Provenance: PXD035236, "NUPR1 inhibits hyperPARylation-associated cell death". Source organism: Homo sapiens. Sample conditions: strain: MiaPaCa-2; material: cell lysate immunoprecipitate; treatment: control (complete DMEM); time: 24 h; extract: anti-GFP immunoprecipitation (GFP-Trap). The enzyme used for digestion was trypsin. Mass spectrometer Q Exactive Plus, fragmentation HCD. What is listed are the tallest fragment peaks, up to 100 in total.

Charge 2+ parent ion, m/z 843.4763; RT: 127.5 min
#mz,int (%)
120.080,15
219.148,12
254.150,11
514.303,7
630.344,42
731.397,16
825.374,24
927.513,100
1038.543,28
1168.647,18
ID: VFGTLLQPVTPSLADK
Match probability: 0.90
PTMs: none | Monoisotopic mass: 1684.9400 Da | Precursor mass error: -1.1 ppm | Matched intensity: 85% | Bond coverage: 4 of 15 | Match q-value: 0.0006 | Residues the ladder does not order: V1-L5, L6-Q7, P8-V9, P11-K16
Assigned peaks: 630.34 y6+, 731.40 y7+, 927.51 y9+, 1168.65 y11+, 1038.54 y10-NH3+, 219.15 a2+, 120.08 imm. F